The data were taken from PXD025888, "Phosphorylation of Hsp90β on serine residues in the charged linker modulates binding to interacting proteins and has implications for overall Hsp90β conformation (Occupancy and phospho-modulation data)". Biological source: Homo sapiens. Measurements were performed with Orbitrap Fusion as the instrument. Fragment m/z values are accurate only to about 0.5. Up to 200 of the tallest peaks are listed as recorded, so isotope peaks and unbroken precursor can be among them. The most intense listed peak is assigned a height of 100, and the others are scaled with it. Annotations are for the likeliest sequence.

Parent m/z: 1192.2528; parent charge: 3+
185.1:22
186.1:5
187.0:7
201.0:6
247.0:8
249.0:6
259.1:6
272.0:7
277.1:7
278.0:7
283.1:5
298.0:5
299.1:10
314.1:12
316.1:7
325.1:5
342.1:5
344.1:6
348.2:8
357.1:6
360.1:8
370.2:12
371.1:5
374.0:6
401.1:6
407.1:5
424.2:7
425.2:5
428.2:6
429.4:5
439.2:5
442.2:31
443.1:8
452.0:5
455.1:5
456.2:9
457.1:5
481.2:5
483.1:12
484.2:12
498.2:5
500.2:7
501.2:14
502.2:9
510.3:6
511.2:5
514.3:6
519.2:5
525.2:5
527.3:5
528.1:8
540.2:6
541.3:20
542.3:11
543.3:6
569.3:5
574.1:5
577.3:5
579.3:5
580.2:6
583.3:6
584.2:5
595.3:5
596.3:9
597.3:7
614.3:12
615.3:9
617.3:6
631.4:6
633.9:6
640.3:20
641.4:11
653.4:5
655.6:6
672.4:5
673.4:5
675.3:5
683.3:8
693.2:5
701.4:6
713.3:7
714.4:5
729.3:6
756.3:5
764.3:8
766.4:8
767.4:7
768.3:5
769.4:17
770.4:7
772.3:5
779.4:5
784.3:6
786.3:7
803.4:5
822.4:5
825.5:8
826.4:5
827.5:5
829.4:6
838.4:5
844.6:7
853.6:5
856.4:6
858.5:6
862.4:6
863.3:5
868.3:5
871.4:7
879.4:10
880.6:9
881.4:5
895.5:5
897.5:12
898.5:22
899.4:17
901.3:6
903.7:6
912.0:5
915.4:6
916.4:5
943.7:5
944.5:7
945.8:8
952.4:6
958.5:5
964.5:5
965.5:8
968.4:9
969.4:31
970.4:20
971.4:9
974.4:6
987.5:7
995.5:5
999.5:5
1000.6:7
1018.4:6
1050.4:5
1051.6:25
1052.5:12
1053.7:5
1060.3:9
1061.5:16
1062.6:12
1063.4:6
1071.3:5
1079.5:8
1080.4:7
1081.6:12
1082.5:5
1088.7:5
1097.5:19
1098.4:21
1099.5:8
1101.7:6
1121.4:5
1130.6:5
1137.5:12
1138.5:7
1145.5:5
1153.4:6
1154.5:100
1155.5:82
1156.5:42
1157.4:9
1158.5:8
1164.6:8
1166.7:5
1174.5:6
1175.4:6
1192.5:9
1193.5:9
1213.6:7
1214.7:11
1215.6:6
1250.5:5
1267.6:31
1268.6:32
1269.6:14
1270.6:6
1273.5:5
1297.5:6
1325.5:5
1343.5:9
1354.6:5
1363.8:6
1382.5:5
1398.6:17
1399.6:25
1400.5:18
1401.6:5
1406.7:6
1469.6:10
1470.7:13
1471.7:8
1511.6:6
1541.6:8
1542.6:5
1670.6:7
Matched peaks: 185.1 -> y1 +R[+10.0083], 314.1 -> y2 +E, 442.2 -> y3 +Q, 541.3 -> y4 +V, 640.3 -> y5 +V, 769.4 -> y6 +E, 898.5 -> y7 +E, 969.4 -> y8 +A, 1097.5 -> y9 +Q, 1154.5 -> y10 +G, 1267.6 -> y11 +L, 1398.6 -> y12 +M, 1469.6 -> y13 +A, 501.2 -> b6, 614.3 -> b7 +L, 701.4 -> b8 +S, 915.4 -> b10 +TL, 1213.6 -> b13 +ANL, 1399.6 -> b15 +EG, 424.2 -> y3-H2O, 1137.5 -> y10-NH3, 370.2 -> b5-H2O, 483.1 -> b6-H2O, 596.3 -> b7-H2O, 683.3 -> b8-H2O, 897.5 -> b10-H2O, 968.4 -> b11-H2O, 443.1 -> y3 isotope, 641.4 -> y5 isotope, 770.4 -> y6 isotope, 970.4 -> y8 isotope, 1138.5 -> y10-NH3 isotope, 1155.5 -> y10 isotope, 1400.5 -> b15 isotope
Best candidate: ASGATILSTLANLEGEETFEAAMLGQAEEVVQER[+10.0083]
Certainty: 98%
Modified residues: a heavy SILAC label on R34 | Molecular formula: C145[13C]6H246N36[15N]4O57S | Precursor error: -0.5 ppm | Share of listed intensity explained: 36% | Bond coverage: 19 of 33 | From protein: T-complex protein 1 subunit alpha (TCP1, P17987) | Position in protein: 322-355 | Taxon: Homo sapiens | Precursor neutral mass: 3573.737 Da